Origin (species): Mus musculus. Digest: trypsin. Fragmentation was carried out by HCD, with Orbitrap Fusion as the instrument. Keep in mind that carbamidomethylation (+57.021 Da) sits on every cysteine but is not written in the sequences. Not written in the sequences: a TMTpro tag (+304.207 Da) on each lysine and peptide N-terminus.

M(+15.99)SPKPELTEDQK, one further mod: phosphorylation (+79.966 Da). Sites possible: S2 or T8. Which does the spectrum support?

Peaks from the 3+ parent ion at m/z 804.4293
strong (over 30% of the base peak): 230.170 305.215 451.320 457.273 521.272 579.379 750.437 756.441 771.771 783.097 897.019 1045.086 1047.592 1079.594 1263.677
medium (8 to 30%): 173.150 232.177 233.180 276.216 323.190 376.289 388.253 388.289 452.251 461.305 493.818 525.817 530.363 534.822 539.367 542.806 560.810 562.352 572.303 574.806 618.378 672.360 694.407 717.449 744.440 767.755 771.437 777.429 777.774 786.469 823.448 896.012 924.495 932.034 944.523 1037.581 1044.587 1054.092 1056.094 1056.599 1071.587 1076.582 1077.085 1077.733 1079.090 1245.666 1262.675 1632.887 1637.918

The site is S2, that is, M(+15.99)S(+79.97)PKPELTEDQK. On the basis of y10(2+) at 897.019, y5 at 924.495 and y8 at 1263.677, the site that fits is S2, not T8.

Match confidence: confident, 99%
Interpreted peaks:
- 305.22: intact tag
- 451.32: y1
- 452.25: b1
- 521.27: b2-H3PO4
- 525.82: b4-H3PO4(2+)
- 562.35: y2-NH3
- 574.81: b4(2+)
- 579.38: y2
- 694.41: y3
- 771.77: p-H3PO4(3+)
- 783.10: p-CH4SO(3+)
- 823.45: y4
- 897.02: y10(2+)
- 924.50: y5
- 1037.58: y6
- 1245.67: b5
- 1263.68: y8